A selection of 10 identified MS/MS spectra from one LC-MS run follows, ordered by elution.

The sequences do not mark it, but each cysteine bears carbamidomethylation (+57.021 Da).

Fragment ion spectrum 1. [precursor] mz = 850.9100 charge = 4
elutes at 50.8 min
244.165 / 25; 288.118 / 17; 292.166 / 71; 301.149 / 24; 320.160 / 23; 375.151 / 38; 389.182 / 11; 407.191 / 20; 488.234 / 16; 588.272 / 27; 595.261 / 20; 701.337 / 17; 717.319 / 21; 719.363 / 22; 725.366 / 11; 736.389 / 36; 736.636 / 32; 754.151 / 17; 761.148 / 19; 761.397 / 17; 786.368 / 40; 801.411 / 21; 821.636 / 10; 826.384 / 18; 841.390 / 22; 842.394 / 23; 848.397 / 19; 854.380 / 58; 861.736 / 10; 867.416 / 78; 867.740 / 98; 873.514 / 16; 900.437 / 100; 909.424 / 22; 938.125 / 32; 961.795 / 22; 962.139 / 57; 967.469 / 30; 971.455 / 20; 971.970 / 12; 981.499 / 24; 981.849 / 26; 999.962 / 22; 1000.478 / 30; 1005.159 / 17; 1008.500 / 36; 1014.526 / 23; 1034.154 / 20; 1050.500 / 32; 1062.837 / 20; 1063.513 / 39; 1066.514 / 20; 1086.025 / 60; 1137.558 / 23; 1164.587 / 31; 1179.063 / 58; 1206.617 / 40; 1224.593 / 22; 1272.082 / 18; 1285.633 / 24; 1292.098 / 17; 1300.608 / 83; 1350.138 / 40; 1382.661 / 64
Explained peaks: 288.12 -> internal-SEA, 301.15 -> b3, 375.15 -> internal-SSEA, 588.27 -> b6, 701.34 -> b7, 717.32 -> y5, 786.37 -> y20+++, 848.40 -> y21+++, 854.38 -> y6, 867.42 -> y22+++, 900.44 -> y23+++, 938.13 -> b26+++, 961.80 -> y25+++, 967.47 -> y7, 971.46 -> y16++, 999.96 -> y17++, 1050.50 -> y18++, 1062.84 -> y28+++, 1066.51 -> y8, 1086.03 -> y19++, 1137.56 -> y9, 1179.06 -> y20++, 1224.59 -> y10, 1272.08 -> y21++, 1292.10 -> y22-NH3++, 1300.61 -> b12, 1350.14 -> y23++
Likeliest peptide: VNSSEAIVGWWATGHEVTNHSAVIHEYYSR with an M+1 precursor
How sure: good
PTMs: none | Intensity explained: 48% | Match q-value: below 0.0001 | Measured neutral mass: 3399.611 Da (M+1 peak) | Order not shown by the fragments: V1-N2, S4-E5, H15-H20, Y27-R30

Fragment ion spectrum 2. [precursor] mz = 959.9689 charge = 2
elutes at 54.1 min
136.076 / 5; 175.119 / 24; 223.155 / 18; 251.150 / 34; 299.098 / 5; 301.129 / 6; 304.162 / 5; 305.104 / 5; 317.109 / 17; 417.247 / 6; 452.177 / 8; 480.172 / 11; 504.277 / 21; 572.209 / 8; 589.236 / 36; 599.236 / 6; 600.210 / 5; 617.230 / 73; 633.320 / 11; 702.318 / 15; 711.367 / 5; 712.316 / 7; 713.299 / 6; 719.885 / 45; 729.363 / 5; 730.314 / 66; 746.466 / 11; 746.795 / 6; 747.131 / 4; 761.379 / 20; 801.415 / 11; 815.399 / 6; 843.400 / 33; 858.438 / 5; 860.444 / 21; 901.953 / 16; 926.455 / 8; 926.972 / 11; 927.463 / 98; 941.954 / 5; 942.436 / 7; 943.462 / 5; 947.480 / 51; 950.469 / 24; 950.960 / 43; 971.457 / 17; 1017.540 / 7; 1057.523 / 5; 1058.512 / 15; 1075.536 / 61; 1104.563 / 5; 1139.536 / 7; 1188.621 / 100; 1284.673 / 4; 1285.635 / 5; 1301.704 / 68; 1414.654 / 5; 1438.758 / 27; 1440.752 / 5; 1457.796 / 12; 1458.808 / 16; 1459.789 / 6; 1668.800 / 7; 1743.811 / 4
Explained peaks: 136.08 -> Y immonium, 175.12 -> y1, 223.16 -> internal-HL-CO, 251.15 -> internal-HL, 299.10 -> b3-H2O, 301.13 -> internal-YH, 304.16 -> y2, 317.11 -> b3, 417.25 -> y3, 452.18 -> a4, 480.17 -> b4, 504.28 -> y4, 589.24 -> a5, 600.21 -> b5-NH3, 617.23 -> b5, 633.32 -> y5, 702.32 -> a6, 711.37 -> y12-NH3++, 719.89 -> y12++, 730.31 -> b6, 761.38 -> y6, 801.42 -> y13++, 815.40 -> a7, 843.40 -> b7, 858.44 -> y14++, 860.44 -> y7, 901.95 -> y15++, 943.46 -> a8, 947.48 -> y8, 950.47 -> parent-H2O++, 950.96 -> parent-NH3++, 971.46 -> b8, 1057.52 -> y9-H2O, 1058.51 -> y9-NH3, 1075.54 -> y9, 1188.62 -> y10, 1284.67 -> y11-NH3, 1301.70 -> y11, 1414.65 -> b12, 1438.76 -> y12, 1743.81 -> b15
Likeliest peptide: DSNYHLLQSVQESLER with an M+1 precursor
How sure: firm
PTMs: none | Intensity explained: 79% | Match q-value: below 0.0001 | Measured neutral mass: 1917.923 Da (M+1 peak) | Order not shown by the fragments: none

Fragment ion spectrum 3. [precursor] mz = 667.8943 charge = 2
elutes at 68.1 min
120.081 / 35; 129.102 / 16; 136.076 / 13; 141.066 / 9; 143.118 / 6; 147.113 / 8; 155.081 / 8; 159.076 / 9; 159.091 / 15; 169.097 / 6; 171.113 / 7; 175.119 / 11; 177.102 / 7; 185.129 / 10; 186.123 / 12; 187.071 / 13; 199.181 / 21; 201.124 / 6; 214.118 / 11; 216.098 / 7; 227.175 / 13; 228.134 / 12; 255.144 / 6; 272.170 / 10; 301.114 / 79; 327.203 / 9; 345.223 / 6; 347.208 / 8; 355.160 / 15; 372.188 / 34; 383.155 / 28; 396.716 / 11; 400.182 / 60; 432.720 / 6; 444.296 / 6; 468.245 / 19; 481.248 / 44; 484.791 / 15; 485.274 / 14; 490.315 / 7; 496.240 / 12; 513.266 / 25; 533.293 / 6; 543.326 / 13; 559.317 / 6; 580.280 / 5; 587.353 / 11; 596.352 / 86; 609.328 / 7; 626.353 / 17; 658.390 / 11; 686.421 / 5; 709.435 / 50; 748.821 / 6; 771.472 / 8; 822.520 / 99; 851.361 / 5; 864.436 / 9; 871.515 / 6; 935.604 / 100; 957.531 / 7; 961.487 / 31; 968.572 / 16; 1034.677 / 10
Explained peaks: 159.08 -> a2, 169.10 -> internal-PA, 175.12 -> y1, 186.12 -> internal-NV-CO, 187.07 -> b2, 199.18 -> internal-II-CO, 214.12 -> internal-NV, 227.18 -> internal-II, 228.13 -> internal-AGV, 255.14 -> y2-NH3, 272.17 -> y2, 301.11 -> b3, 327.20 -> internal-NVI, 372.19 -> a4, 383.16 -> b4-NH3, 400.18 -> b4, 485.27 -> a5, 496.24 -> b5-NH3, 513.27 -> b5, 596.35 -> y6, 609.33 -> b6-NH3, 626.35 -> b6, 709.44 -> y7, 822.52 -> y8, 935.60 -> y9, 1034.68 -> y10
Likeliest peptide: N(+0.98)ANVIIIPAGVPR
How sure: good
PTMs: deamidation on N1 | Intensity explained: 64% | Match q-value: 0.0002 | Measured neutral mass: 1333.774 Da | Order not shown by the fragments: N1-A2, P8-V11

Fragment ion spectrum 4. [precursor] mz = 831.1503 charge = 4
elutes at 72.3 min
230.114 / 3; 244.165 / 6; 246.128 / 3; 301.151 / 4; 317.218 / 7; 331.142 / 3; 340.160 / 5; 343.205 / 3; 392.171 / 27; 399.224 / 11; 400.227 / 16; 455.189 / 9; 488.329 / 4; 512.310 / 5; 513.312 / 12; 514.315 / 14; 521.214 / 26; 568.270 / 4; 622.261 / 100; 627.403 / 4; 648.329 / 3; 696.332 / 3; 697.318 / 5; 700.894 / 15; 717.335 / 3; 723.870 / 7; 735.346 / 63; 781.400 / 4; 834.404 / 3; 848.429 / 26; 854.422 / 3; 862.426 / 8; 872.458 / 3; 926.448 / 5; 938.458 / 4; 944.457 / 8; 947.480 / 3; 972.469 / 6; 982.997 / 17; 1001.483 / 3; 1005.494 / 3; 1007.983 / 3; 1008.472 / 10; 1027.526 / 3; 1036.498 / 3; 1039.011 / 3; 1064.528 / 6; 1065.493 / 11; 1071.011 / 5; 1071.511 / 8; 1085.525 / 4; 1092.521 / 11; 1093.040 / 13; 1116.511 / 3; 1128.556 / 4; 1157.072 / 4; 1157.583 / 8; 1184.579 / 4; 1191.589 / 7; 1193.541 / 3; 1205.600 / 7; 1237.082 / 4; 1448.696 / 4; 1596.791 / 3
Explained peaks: 331.14 -> internal-GCL, 340.16 -> internal-PNQ, 392.17 -> y3, 455.19 -> internal-PNQD, 521.21 -> y4, 568.27 -> internal-PNQDL, 622.26 -> y5, 696.33 -> b7, 697.32 -> internal-PNQDLE, 717.34 -> y6-H2O, 735.35 -> y6, 848.43 -> y7, 926.45 -> b17++, 938.46 -> b9, 983.00 -> b18++, 1064.53 -> b19++, 1085.53 -> b10, 1093.04 -> b20++, 1128.56 -> b21++, 1157.07 -> b22++, 1157.58 -> b22++ iso1, 1193.54 -> y11, 1237.08 -> b23++, 1596.79 -> b14
Likeliest peptide: AGLPNQDLEFVQFHPTGIYGAGCLITEGCR with an M+1 precursor
How sure: firm
PTMs: only the fixed ones | Intensity explained: 59% | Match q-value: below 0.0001 | Measured neutral mass: 3320.572 Da (M+1 peak) | Order not shown by the fragments: A1-D7, L8-E9, V11-H14, P15-G17, G28-R30

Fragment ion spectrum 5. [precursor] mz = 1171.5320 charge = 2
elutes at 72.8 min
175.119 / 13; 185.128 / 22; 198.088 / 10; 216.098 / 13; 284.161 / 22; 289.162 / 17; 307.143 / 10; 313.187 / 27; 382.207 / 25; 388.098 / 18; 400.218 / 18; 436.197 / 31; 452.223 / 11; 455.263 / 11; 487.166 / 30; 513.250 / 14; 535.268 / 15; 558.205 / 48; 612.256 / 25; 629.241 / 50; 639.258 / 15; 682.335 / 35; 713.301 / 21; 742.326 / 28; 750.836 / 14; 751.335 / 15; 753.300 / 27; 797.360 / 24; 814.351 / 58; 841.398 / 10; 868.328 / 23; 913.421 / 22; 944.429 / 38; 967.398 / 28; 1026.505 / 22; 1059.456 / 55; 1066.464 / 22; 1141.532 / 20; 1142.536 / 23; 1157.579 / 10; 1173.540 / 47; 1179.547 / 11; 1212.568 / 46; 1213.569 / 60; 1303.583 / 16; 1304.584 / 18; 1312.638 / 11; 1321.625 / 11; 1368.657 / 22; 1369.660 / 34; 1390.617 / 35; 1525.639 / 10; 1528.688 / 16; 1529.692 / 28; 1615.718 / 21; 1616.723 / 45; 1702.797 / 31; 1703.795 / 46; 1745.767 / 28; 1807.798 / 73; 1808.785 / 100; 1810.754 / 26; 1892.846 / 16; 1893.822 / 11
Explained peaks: 175.12 -> y1, 284.16 -> b3-H2O, 289.16 -> y3, 452.22 -> y4, 612.26 -> y5, 713.30 -> y6, 814.35 -> y7, 913.42 -> y8, 1026.51 -> y9, 1141.53 -> y10, 1142.54 -> y10 iso1, 1212.57 -> y11, 1213.57 -> y11 iso1, 1368.66 -> y13, 1369.66 -> y13 iso1, 1528.69 -> y14, 1529.69 -> y14 iso1, 1615.72 -> y15, 1616.72 -> y15 iso1
Likeliest peptide: LSTFFESCGVADLVTTCYGGR with an M+2 precursor
How sure: good
PTMs: only the fixed ones | Intensity explained: 31% | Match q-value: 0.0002 | Measured neutral mass: 2341.049 Da (M+2 peak) | Order not shown by the fragments: L1-E6, G9-V10

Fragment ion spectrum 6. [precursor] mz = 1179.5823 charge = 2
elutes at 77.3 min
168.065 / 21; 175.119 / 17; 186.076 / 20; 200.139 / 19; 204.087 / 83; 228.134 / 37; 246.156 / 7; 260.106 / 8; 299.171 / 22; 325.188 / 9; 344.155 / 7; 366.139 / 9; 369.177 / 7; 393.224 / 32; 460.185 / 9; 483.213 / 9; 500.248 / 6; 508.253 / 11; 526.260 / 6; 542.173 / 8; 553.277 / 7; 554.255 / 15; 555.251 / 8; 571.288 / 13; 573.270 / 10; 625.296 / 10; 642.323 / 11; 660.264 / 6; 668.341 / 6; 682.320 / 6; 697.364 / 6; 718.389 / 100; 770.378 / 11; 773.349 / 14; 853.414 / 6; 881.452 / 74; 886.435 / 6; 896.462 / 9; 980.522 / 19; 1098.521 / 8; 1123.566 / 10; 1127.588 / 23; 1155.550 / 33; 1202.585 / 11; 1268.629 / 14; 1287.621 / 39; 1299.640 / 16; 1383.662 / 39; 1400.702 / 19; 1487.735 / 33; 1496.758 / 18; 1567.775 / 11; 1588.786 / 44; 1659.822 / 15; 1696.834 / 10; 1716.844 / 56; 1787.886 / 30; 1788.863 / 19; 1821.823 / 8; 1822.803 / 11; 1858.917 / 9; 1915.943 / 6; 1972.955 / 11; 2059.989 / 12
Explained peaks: 175.12 -> y1, 200.14 -> a2, 228.13 -> b2, 246.16 -> y2, 299.17 -> b3, 369.18 -> b4-NH3, 393.22 -> y3, 500.25 -> b6, 508.25 -> y4, 553.28 -> b7-H2O, 554.26 -> b7-NH3, 571.29 -> b7, 625.30 -> b8-NH3, 642.32 -> b8, 682.32 -> b9-NH3, 718.39 -> y6, 770.38 -> b10, 853.41 -> b11-H2O, 881.45 -> y7, 980.52 -> y8, 1127.59 -> y9, 1287.62 -> y10, 1400.70 -> y11, 1487.74 -> y12, 1588.79 -> y13, 1659.82 -> y14, 1716.84 -> y15, 1787.89 -> y16, 1858.92 -> y17, 1915.94 -> y18, 1972.96 -> y19, 2059.99 -> y20
Likeliest peptide: NLASGGAAGATSLCFVYPLDFAR
How sure: firm
PTMs: only the fixed ones | Intensity explained: 61% | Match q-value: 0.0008 | Measured neutral mass: 2357.150 Da | Order not shown by the fragments: N1-L2, P18-L19

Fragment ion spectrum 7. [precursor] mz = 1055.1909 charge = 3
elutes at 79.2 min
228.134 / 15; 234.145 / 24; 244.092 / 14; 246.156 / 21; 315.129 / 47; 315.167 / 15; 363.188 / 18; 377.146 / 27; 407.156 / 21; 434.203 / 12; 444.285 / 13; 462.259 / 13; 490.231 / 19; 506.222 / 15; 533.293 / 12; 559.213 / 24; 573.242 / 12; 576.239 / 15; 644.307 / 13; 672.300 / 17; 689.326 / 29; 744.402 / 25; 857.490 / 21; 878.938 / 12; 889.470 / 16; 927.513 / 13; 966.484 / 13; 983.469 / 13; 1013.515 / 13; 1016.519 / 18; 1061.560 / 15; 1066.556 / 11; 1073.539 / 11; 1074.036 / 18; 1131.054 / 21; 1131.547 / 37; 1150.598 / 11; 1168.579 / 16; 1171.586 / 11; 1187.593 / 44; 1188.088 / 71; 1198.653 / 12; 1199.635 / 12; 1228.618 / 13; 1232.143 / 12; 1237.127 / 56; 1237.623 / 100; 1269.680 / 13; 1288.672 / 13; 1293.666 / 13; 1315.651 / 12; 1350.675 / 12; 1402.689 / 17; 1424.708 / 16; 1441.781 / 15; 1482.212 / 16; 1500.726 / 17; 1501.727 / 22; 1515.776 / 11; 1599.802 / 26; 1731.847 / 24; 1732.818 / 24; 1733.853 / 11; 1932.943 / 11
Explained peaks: 228.13 -> internal-NI, 234.15 -> y2, 244.09 -> internal-QD, 315.13 -> b3, 363.19 -> y3, 377.15 -> internal-DFN, 462.26 -> y4, 490.23 -> internal-DFNI, 533.29 -> y5, 559.21 -> b5-NH3, 576.24 -> b5, 672.30 -> b6-NH3, 689.33 -> b6, 966.48 -> y18++, 983.47 -> y9, 1016.52 -> b9, 1073.54 -> y20++, 1074.04 -> y20++ iso1, 1131.05 -> y21++, 1131.55 -> b10, 1168.58 -> y11, 1187.59 -> y22++, 1188.09 -> y22++ iso1, 1228.62 -> y23-NH3++, 1237.13 -> y23++, 1237.62 -> y23++ iso1, 1293.67 -> y24++, 1315.65 -> y12, 1350.68 -> b25++, 1402.69 -> y13, 1515.78 -> y14, 1731.85 -> y16
Likeliest peptide: AQDFNIVLDDVSITDLSFGKDYTAAVESK with an M+2 precursor
How sure: firm
PTMs: none | Intensity explained: 62% | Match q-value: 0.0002 | Measured neutral mass: 3162.551 Da (M+2 peak) | Order not shown by the fragments: A1-D3, F4-N5, S12-I13, T14-D15, G19-K20, D21-A24, S28-K29

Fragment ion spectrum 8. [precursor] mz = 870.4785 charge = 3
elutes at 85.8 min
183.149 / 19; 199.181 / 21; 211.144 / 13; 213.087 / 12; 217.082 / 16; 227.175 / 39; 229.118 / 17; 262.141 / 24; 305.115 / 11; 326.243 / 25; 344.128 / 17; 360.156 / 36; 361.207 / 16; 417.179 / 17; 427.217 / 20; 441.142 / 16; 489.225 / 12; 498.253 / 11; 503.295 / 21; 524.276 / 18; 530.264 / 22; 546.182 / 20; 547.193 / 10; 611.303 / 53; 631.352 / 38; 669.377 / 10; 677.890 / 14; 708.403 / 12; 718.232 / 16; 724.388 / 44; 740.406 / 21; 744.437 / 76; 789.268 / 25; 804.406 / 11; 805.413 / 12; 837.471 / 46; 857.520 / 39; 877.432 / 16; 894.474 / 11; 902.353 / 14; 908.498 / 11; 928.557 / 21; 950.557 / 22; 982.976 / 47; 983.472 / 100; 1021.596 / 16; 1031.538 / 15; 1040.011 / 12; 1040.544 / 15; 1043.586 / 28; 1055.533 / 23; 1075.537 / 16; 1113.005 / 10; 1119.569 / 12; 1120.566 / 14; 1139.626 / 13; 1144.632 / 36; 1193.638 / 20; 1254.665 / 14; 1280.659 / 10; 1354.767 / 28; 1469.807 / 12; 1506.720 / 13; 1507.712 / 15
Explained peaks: 199.18 -> a2, 227.18 -> b2, 326.24 -> b3, 427.22 -> internal-DPLT, 498.25 -> internal-PLTDA, 503.30 -> y4, 631.35 -> y5, 669.38 -> y12-NH3++, 677.89 -> y12++, 744.44 -> y6, 837.47 -> b8-H2O, 857.52 -> y7, 928.56 -> y8, 1043.59 -> y9, 1139.63 -> b11, 1144.63 -> y10, 1254.67 -> b12, 1354.77 -> y12, 1469.81 -> y13
Likeliest peptide: ILVLDEATANVDPLTDAIIQNTIR with an M+1 precursor
How sure: firm
PTMs: none | Intensity explained: 36% | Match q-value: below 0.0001 | Measured neutral mass: 2608.414 Da (M+1 peak) | Order not shown by the fragments: L4-V11, P13-L14, N21-R24

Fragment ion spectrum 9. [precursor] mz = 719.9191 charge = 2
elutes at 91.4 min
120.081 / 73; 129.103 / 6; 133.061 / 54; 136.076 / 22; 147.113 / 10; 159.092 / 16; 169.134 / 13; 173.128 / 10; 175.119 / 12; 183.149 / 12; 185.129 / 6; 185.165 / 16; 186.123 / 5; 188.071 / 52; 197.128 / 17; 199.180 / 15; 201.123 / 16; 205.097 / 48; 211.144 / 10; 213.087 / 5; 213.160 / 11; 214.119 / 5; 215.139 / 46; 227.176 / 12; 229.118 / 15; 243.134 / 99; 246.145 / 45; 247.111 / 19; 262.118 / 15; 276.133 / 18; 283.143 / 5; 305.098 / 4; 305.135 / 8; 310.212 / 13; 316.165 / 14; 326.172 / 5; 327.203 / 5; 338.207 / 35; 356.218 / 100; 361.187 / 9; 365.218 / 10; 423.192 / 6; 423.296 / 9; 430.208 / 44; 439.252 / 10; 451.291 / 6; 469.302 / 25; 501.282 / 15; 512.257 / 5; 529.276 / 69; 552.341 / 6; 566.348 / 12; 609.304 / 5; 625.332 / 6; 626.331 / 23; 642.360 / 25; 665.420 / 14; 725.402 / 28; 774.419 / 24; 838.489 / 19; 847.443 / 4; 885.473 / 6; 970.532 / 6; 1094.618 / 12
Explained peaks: 120.08 -> F immonium, 133.06 -> y1, 169.13 -> internal-PV-CO, 183.15 -> internal-LP-CO, 185.17 -> internal-VI-CO, 186.12 -> internal-NV-CO, 197.13 -> internal-PV, 199.18 -> internal-II-CO, 211.14 -> internal-LP, 213.16 -> internal-VI, 214.12 -> internal-NV, 215.14 -> a2, 227.18 -> internal-II, 229.12 -> y2-NH3, 243.13 -> b2, 246.15 -> y2, 262.12 -> internal-FN, 310.21 -> internal-LPV, 316.17 -> internal-PAF, 327.20 -> y3-H2O, 338.21 -> b3-H2O, 356.22 -> b3, 361.19 -> internal-FNV, 365.22 -> internal-PVPA, 423.30 -> internal-ILPV, 430.21 -> internal-PAFN, 451.29 -> b4-H2O, 469.30 -> b4, 529.28 -> internal-PAFNV, 566.35 -> b5, 626.33 -> internal-PVPAFN, 642.36 -> internal-PAFNVI, 665.42 -> b6, 774.42 -> y7, 970.53 -> y9, 1094.62 -> b10
Likeliest peptide: EIILPVPAFNVIN
How sure: firm
PTMs: none | Intensity explained: 71% | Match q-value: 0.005 | Measured neutral mass: 1437.824 Da | Order not shown by the fragments: E1-I2, P7-N10

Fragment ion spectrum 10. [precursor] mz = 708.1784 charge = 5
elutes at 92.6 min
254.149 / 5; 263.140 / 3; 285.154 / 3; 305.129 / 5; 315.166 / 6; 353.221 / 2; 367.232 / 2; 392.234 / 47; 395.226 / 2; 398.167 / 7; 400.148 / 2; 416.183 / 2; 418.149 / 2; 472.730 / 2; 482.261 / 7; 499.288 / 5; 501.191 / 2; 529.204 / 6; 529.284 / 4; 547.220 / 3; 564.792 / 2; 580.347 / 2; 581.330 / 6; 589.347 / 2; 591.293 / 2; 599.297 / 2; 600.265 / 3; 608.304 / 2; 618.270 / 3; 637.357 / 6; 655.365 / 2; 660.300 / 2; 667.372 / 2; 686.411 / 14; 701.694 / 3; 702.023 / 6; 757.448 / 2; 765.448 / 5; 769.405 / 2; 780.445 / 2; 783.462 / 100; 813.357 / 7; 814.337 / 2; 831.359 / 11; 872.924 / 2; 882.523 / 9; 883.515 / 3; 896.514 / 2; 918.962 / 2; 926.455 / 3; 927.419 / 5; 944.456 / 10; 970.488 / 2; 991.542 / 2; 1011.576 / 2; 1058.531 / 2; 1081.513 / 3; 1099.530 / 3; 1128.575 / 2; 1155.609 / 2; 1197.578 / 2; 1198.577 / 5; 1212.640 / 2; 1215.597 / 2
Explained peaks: 285.15 -> internal-LNG, 315.17 -> internal-SLN, 353.22 -> internal-LPAA, 392.23 -> y7++, 398.17 -> b4-H2O, 416.18 -> b4, 482.26 -> internal-PAAIE, 529.20 -> b5-H2O, 547.22 -> b5, 581.33 -> internal-PAAIEV, 589.35 -> y5, 637.36 -> internal-PPSILE, 660.30 -> b6, 686.41 -> y6, 765.45 -> y7-H2O, 783.46 -> y7, 813.36 -> b8-H2O, 814.34 -> b8-NH3, 831.36 -> b8, 882.52 -> y8, 926.46 -> b9-H2O, 927.42 -> b9-NH3, 944.46 -> b9, 1011.58 -> y9, 1128.58 -> b11, 1155.61 -> y11, 1197.58 -> b12-H2O, 1198.58 -> b12-NH3, 1212.64 -> y12, 1215.60 -> b12
Likeliest peptide: EASQMLNGLLASLNLPAAIEVTSGGSEVPPSILEK with an M+1 precursor
How sure: good
PTMs: none | Intensity explained: 76% | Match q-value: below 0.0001 | Measured neutral mass: 3535.856 Da (M+1 peak) | Order not shown by the fragments: E1-Q4, N7-G8, L10-A11, L13-S23, G25-S26, S31-K35

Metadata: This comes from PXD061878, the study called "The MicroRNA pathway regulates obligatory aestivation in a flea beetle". Sample source (organism): Psylliodes chrysocephalus. Sample details: material: whole body, adult females (pool of 4). Protease for the digest: trypsin. The measurements used Q Exactive as the mass spectrometer and HCD for fragmentation.